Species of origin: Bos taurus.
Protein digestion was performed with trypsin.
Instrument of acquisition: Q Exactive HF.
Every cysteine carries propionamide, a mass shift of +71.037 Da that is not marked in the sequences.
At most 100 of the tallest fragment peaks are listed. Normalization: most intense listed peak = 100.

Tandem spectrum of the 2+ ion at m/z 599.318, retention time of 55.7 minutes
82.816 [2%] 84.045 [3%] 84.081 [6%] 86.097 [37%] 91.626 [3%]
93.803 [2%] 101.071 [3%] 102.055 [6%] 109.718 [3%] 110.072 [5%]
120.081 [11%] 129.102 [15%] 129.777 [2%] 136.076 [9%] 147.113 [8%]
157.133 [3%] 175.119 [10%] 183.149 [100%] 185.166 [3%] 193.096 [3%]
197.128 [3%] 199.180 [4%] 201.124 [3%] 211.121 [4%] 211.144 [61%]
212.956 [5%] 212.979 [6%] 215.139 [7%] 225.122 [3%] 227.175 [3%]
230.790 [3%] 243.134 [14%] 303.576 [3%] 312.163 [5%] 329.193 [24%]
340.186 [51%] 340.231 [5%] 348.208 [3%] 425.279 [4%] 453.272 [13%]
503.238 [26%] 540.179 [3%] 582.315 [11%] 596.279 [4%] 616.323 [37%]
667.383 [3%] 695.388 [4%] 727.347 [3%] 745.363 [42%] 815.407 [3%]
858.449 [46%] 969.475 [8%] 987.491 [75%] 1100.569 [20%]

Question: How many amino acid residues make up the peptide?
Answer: It contains 10 residues.

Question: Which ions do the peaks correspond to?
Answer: {"84.05": "Imm-E-H2O", "86.10": "Imm-L/I", "102.06": "Imm-E", "175.12": "y1", "183.15": "a2", "211.14": "b2", "215.14": "internal LE-CO", "225.12": "internal LE-H2O", "243.13": "internal LE", "312.16": "y3-NH3", "329.19": "y3", "340.19": "b3", "425.28": "a4", "453.27": "b4", "503.24": "y4", "582.32": "b5", "616.32": "y5", "695.39": "b6", "727.35": "y6-H2O", "745.36": "y6", "858.45": "y7", "969.48": "y8-H2O", "987.49": "y8", "1100.57": "y9"}

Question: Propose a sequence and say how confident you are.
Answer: PLELELCPGR
Posterior probability: 0.99

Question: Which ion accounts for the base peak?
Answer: Peak m/z 183.149 -> a2: the first 2 residues (PL), charge 1+, minus CO.

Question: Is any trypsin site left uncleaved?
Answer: Missed cleavages: none.